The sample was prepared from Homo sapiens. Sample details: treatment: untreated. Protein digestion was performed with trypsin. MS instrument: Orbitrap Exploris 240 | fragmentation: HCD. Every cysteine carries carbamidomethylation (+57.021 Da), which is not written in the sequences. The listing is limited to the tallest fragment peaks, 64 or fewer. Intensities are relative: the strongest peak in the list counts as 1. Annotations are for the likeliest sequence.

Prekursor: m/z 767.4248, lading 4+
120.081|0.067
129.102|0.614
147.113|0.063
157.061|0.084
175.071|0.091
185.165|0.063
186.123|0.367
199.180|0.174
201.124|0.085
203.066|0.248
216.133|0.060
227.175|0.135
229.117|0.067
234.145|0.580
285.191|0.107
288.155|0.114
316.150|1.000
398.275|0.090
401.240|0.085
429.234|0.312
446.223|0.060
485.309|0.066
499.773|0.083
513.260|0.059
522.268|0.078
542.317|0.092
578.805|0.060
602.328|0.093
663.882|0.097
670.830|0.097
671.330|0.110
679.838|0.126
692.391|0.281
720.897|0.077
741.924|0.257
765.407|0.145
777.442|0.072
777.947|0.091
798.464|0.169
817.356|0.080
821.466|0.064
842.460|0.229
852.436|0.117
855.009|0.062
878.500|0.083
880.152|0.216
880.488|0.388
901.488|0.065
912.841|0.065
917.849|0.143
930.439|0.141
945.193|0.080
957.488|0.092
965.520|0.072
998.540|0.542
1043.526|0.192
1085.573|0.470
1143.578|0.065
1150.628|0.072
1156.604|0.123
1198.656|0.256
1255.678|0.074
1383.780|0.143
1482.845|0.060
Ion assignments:
147.113	y1
234.145	y2
446.223	y4
602.328	y5
901.488	y7
998.540	y8
499.773	y8^2+
1085.573	y9
1198.656	y10
663.882	y11^2+
1383.780	y12
692.391	y12^2+
1482.845	y13
741.924	y13^2+
798.464	y14^2+
855.009	y15^2+
880.152	y23^3+
917.849	y24^3+
203.066	b2
316.150	b3
429.234	b4
542.317	b5
1143.578	b10
679.838	b12^2+
129.102	y1-H2O
216.133	y2-H2O
670.830	b12-H2O^2+
671.330	b12-NH3^2+
175.071	a2
288.155	a3
401.240	a4
186.123	internal-GK
199.180	internal-LL-CO
201.124	internal-LS
227.175	internal-LL
229.117	internal-DL
285.191	internal-VGK
398.275	internal-IVGK
765.407	internal-PWIRPD
880.488	y23^3+ 13C
Peptide call: SDLLLSGRDWNTLIVGKLSPWIRPDSK (confidence 99%)
PTMs: none
Theoretical neutral mass: 3065.6662 Da
Precursor mass error: +1.3 ppm
Share of listed intensity explained: 79%
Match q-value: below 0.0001
Protein: Protein arginine N-methyltransferase 5 (PRMT5, O14744)
Protein positions: 69-95